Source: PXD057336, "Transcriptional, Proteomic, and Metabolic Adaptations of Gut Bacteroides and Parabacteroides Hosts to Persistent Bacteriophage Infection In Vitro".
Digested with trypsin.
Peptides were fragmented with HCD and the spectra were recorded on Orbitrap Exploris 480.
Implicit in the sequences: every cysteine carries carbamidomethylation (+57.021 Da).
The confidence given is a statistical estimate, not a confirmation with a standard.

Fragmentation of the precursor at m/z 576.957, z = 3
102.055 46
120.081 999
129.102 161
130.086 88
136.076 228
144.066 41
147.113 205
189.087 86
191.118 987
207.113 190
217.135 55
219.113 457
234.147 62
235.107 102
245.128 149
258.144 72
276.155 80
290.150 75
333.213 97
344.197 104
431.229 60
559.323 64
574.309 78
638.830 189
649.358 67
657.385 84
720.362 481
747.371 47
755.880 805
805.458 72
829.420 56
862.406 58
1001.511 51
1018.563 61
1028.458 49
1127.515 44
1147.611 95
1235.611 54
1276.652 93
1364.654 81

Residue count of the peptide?
The peptide has 14 residues.

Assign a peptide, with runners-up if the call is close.
* AFAYEENVRPYLEK - firm

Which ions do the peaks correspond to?
Imm-E = 102.055; Imm-F = 120.081; y1-H2O = 129.102; y1-NH3 = 130.086; Imm-Y = 136.076; y1 = 147.113; a2 = 191.118; internal AY-CO = 207.113; b2 = 219.113; internal AY = 235.107; y2-H2O = 258.144; y2 = 276.155; b3 = 290.150; y9++ = 574.309; y10++ = 638.830; y5 = 649.358; y11++ = 720.362; y12-NH3++ = 747.371; y12++ = 755.880; y6 = 805.458; y13++ = 829.420; y8 = 1018.563; y9 = 1147.611; y10 = 1276.652

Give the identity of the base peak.
The ion observed at m/z 120.081 is Imm-F. It represents the immonium ion of phenylalanine.

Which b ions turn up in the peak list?
b2 and b3.

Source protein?
Glutamine synthetase type III (EAJ06_08930, A0A4Q5HEZ5, Bacteroides intestinalis), residues 687 to 700 (other genes whose proteins hold it: 2).